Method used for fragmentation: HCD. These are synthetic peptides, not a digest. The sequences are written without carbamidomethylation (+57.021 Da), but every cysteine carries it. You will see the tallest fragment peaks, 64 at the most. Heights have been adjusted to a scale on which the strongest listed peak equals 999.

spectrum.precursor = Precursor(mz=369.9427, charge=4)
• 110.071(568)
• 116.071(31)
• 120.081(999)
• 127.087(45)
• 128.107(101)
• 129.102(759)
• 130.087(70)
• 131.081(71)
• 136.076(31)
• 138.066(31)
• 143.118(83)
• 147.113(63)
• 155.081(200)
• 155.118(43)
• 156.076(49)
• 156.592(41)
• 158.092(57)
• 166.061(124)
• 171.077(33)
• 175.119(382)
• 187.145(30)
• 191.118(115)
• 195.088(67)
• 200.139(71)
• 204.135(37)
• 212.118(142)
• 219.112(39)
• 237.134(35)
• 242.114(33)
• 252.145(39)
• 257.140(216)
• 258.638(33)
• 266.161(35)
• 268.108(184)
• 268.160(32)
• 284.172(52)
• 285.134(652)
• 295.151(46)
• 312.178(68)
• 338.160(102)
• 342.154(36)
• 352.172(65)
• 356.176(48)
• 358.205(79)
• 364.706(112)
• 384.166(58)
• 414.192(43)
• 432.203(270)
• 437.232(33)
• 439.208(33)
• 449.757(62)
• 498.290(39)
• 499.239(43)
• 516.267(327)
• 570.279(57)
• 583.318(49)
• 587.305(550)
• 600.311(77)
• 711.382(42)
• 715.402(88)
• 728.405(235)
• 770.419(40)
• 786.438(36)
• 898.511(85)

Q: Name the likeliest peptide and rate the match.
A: FHFATSAKAFGHR 99%

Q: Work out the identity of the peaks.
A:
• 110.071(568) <imm. H>
• 116.071(31) <unknown>
• 120.081(999) <imm. F>
• 127.087(45) <unknown>
• 128.107(101) <unknown>
• 129.102(759) <unknown>
• 130.087(70) <unknown>
• 131.081(71) <unknown>
• 136.076(31) <unknown>
• 138.066(31) <unknown>
• 143.118(83) <unknown>
• 147.113(63) <unknown>
• 155.081(200) <unknown>
• 155.118(43) <unknown>
• 156.076(49) <unknown>
• 156.592(41) <y2(2+)>
• 158.092(57) <y1-NH3>
• 166.061(124) <unknown>
• 171.077(33) <unknown>
• 175.119(382) <y1>
• 187.145(30) <unknown>
• 191.118(115) <int(FA-CO)>
• 195.088(67) <int(GH)>
• 200.139(71) <int(AK)>
• 204.135(37) <unknown>
• 212.118(142) <unknown>
• 219.112(39) <int(FA)>
• 237.134(35) <unknown>
• 242.114(33) <unknown>
• 252.145(39) <unknown>
• 257.140(216) <a2>
• 258.638(33) <y4(2+)>
• 266.161(35) <unknown>
• 268.108(184) <unknown>
• 268.160(32) <unknown>
• 284.172(52) <unknown>
• 285.134(652) <b2>
• 295.151(46) <y2-NH3>
• 312.178(68) <y2>
• 338.160(102) <unknown>
• 342.154(36) <int(FGH)>
• 352.172(65) <y3-NH3>
• 356.176(48) <unknown>
• 358.205(79) <y6(2+)>
• 364.706(112) <unknown>
• 384.166(58) <unknown>
• 414.192(43) <b3-H2O>
• 432.203(270) <b3>
• 437.232(33) <unknown>
• 439.208(33) <unknown>
• 449.757(62) <unknown>
• 498.290(39) <unknown>
• 499.239(43) <y4-NH3>
• 516.267(327) <y4>
• 570.279(57) <y5-NH3>
• 583.318(49) <unknown>
• 587.305(550) <y5>
• 600.311(77) <unknown>
• 711.382(42) <unknown>
• 715.402(88) <y6>
• 728.405(235) <unknown>
• 770.419(40) <unknown>
• 786.438(36) <y7>
• 898.511(85) <unknown>

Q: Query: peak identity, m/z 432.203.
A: The peak at m/z 432.203 is assigned to b3, which represents the first 3 residues (FHF), charge 1+.

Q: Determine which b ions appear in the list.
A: b2 and b3.

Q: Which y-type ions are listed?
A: y1, y2, y4, y5, y6 and y7.